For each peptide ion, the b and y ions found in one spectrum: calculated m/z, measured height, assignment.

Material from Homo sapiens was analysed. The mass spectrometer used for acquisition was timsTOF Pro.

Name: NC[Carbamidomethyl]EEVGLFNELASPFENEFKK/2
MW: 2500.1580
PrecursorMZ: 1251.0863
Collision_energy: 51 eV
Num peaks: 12
275.081 83 b2+
404.123 67 b3+
551.319 78 y4+
632.234 31 b5+
665.362 100 y5+
689.256 12 b6+
802.340 11 b7+
949.408 34 b8+
1038.526 34 y8+
1125.557 24 y9+
1196.595 15 y10+
1305.578 12 b11+

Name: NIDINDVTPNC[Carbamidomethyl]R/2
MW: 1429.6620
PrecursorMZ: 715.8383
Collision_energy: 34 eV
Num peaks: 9
228.134 49 b2+
343.161 37 b3+
546.245 100 y4+
647.293 77 y5+
685.315 32 b6+
746.361 49 y6+
861.388 18 y7+
975.431 57 y8+
1203.542 7 y10+

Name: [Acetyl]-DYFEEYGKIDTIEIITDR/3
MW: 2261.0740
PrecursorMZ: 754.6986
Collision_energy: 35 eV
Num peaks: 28
290.146 28 y2+
321.108 51 b2+
391.194 41 y3+
468.177 37 b3+
504.278 100 y4+
594.266 37 b9++
597.219 49 b4+
617.362 24 y5+
687.385 14 y12++
726.262 7 b5+
746.404 92 y6+
758.846 6 b12++
768.917 35 y13++
823.367 19 b13++
833.438 29 y14++
859.488 13 y7+
889.325 6 b6+
897.960 53 y15++
960.536 35 y8+
971.494 50 y16++
986.975 22 b16++
1053.026 51 y17++
1075.563 41 y9+
1187.526 6 b9+
1188.647 11 y10+
1302.552 19 b10+
1373.763 33 y12+
1403.600 18 b11+

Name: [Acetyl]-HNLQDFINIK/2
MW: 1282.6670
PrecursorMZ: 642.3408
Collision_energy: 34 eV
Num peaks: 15
260.197 42 y2+
294.120 100 b2+
374.240 66 y3+
407.204 14 b3+
487.324 70 y4+
535.262 41 b4+
634.392 75 y5+
650.289 85 b5+
749.419 15 y6+
797.358 48 b6+
877.478 22 y7+
910.442 70 b7+
990.562 68 y8+
1024.485 32 b8+
1104.605 62 y9+

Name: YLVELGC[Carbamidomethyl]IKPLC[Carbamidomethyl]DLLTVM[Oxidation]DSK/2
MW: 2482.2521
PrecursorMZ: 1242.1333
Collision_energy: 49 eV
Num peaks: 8
505.266 30 b4+
595.276 51 y5+
675.371 58 b6+
696.323 100 y6+
835.402 48 b7+
922.491 36 y8+
1407.686 99 y12+
1535.781 45 y13+

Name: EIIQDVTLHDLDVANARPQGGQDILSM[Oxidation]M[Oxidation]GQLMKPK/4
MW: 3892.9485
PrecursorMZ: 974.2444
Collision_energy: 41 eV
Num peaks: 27
244.166 17 y2+
356.218 33 b3+
372.261 36 y3+
474.754 100 y8++
484.277 40 b4+
503.301 33 y4+
548.272 90 y9++
591.788 68 y10++
599.304 17 b5+
616.385 46 y5+
704.872 50 y12++
744.444 42 y6+
746.388 6 b13++
799.420 28 b7+
801.465 7 y7+
947.465 40 y17++
948.501 15 y8+
1065.053 30 b19++
1095.536 27 y9+
1109.561 70 y20++
1186.104 14 b22++
1243.617 49 b23++
1251.635 29 y23++
1277.674 17 b11+
1300.159 15 b24++
1392.701 43 b12+
1408.736 6 y12+

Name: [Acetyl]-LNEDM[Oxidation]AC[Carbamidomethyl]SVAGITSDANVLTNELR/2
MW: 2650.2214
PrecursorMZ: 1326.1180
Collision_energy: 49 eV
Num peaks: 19
288.203 81 y2+
417.246 32 y3+
531.289 43 y4+
632.336 100 y5+
661.250 55 b5+
732.287 47 b6+
745.420 61 y6+
844.489 31 y7+
892.318 62 b7+
958.532 44 y8+
1078.418 15 b9+
1144.596 99 y10+
1149.455 24 b10+
1206.477 28 b11+
1231.628 69 y11+
1319.561 36 b12+
1332.675 53 y12+
1502.781 31 y14+
1573.818 59 y15+

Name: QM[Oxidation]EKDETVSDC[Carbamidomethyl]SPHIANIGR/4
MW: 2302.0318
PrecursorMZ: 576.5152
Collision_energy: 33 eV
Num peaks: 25
276.101 40 b2+
322.198 17 y6++
345.224 32 y3+
390.727 61 y7++
405.144 12 b3+
439.254 38 y8++
459.267 26 y4+
482.770 15 y9++
530.305 100 y5+
533.239 15 b4+
562.785 11 y10++
620.299 27 y11++
643.389 55 y6+
663.815 42 y12++
670.261 8 b11++
713.349 33 y13++
777.308 8 b6+
780.448 23 y7+
877.500 31 y8+
878.356 10 b7+
885.907 17 y16++
964.532 10 y9+
1124.563 7 y10+
1239.590 9 y11+
1326.622 8 y12+

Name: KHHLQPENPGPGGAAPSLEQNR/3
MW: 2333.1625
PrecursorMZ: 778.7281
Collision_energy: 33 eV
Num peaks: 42
266.161 15 b2+
403.220 32 b3+
417.220 21 y3+
422.220 31 y7++
457.738 5 y8++
492.754 20 b8++
493.257 23 y9++
516.304 44 b4+
541.281 27 b9++
546.263 25 y4+
569.791 27 b10++
598.805 52 y12++
618.318 34 b11++
627.315 24 y13++
644.363 35 b5+
646.828 11 b12++
659.347 25 y5+
675.339 25 b13++
675.842 64 y14++
710.858 26 b14++
732.863 23 y15++
741.415 13 b6+
746.376 63 b15++
746.379 64 y6+
843.432 100 y7+
845.911 14 y17++
870.458 5 b7+
894.961 5 b18++
909.940 20 y18++
914.469 37 y8+
959.482 21 b19++
966.482 5 y19++
984.501 5 b8+
985.506 54 y9+
1035.012 26 y20++
1042.528 5 y10+
1080.533 9 b21++
1099.549 6 y11+
1138.575 21 b10+
1196.602 5 y12+
1235.628 11 b11+
1350.676 13 y14+

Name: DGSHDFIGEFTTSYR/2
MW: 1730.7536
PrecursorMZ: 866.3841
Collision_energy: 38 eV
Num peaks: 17
397.147 8 b4+
425.214 31 y3+
512.174 50 b5+
526.262 38 y4+
627.310 15 y5+
659.242 48 b6+
772.326 50 b7+
774.378 25 y6+
829.348 13 b8+
903.421 19 y7+
958.390 14 b9+
960.442 100 y8+
1073.526 19 y9+
1105.458 27 b10+
1206.506 33 b11+
1220.595 55 y10+
1335.622 6 y11+

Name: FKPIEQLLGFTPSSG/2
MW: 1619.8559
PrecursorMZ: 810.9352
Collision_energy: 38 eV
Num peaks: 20
250.103 18 y3+
276.171 16 b2+
347.156 100 y4+
373.223 5 b3+
448.204 33 y5+
486.307 6 b4+
595.272 5 y6+
615.350 5 b5+
652.294 6 y7+
743.409 4 b6+
765.378 9 y8+
856.493 6 b7+
878.462 5 y9+
969.577 10 b8+
1006.520 6 y10+
1026.598 4 b9+
1135.563 4 y11+
1173.667 11 b10+
1274.714 8 b11+
1345.700 4 y13+